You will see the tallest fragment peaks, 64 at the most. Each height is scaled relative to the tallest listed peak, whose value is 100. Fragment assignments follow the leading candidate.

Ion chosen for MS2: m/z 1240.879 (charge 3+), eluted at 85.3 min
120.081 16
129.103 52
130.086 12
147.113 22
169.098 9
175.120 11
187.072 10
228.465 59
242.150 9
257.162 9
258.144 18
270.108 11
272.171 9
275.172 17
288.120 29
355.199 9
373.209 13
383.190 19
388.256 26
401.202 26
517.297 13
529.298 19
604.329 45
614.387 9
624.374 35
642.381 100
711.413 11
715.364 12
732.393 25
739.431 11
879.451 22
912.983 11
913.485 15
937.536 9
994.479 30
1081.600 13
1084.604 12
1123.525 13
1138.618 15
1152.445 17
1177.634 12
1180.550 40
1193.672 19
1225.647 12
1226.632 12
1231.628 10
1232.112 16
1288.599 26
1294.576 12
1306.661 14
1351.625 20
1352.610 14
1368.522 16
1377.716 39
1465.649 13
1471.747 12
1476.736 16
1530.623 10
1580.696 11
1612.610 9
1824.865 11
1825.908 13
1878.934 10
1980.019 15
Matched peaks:
- y1, 147.113
- y2, 275.172
- y3, 388.256
- y4, 517.297
- y5, 604.329
- y6, 732.393
- y7, 879.451
- y8, 994.479
- y9, 1123.525
- y10, 1180.550
- y11, 1294.576
- y12, 1351.625
- y13, 1465.649
- y14, 1580.696
- b2, 187.072
- b3, 288.120
- b4, 401.202
- b5, 529.298
- b6, 642.381
- b7, 739.431
- b9, 937.536
- b10, 1084.604
- y1-H2O, 129.103
- y1-NH3, 130.086
- y2-H2O, 257.162
- y2-NH3, 258.144
- y6-NH3, 715.364
- b3-H2O, 270.108
- b4-H2O, 383.190
- b6-H2O, 624.374
- a4, 373.209
- a6, 614.387
- int(LQ), 242.150
- F immonium, 120.081
Best hit: ADTLKLPPTFFCGVCSDTDEDNGNGEDFQSELQK
P(correct): 99%
Modifications: none | Elemental formula: C158H238N40O60S2 | Theoretical neutral mass: 3719.6243 Da | Intensity explained: 61% | Cleavages seen: 22 of 33 | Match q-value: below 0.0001 | Precursor neutral mass: 3719.615 Da

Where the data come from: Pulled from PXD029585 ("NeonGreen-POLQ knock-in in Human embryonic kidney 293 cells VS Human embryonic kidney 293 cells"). The sample originates from Homo sapiens. Sample conditions: strain: HEK-293T; material: nuclear extract; extract: mNeonGreen-Trap immunoprecipitation. Proteins were proteolysed with trypsin. Mass spectrometer Orbitrap Exploris 480, fragmentation HCD.